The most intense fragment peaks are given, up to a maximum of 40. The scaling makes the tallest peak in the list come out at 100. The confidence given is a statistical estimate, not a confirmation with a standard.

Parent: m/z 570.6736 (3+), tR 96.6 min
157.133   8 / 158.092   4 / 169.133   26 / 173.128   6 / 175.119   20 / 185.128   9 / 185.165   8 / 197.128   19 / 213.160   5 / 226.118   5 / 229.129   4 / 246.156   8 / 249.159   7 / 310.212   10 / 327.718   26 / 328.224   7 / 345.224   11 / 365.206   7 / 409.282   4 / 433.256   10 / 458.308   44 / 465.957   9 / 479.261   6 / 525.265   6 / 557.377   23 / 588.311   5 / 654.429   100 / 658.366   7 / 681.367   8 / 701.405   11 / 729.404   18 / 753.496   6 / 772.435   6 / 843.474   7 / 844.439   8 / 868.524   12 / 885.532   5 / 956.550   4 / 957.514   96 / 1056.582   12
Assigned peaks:
157.13: int. AL-CO
158.09: y1-NH3
169.13: int. VP-CO
175.12: y1
185.13: int. AL
185.17: int. VL-CO
197.13: int. VP
213.16: int. VL
226.12: int. PQ
229.13: y2-NH3
246.16: y2
249.16: a2
310.21: int. PVL
327.72: y6++
345.22: y3
365.21: b6++
409.28: int. VPVL
433.26: b3
458.31: y4
479.26: b8++
525.27: int. PQALD
557.38: y5
654.43: y6
658.37: b5
701.41: a6
729.40: b6
753.50: y7
868.52: y8
957.51: b8
1056.58: b9
Matches:
  LYRPQALDVPVLVAR (high, 99%)
Formula: C79H132N22O20
Matched intensity: 89%
Bonds covered: 11 of 14
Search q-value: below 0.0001
Organism: Ruegeria pomeroyi
Precursor neutral mass: 1708.999 Da

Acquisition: Species listed for the study: Alteromonas macleodii and Ruegeria pomeroyi DSS-3. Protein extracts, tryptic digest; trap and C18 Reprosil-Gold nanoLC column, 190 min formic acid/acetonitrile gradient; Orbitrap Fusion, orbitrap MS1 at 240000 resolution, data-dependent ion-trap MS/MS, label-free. The sample: strain: DSS-3; material: cells; medium: glucose + acetate. Digestion of the proteins employed trypsin. The mass spectrometer was Orbitrap Fusion.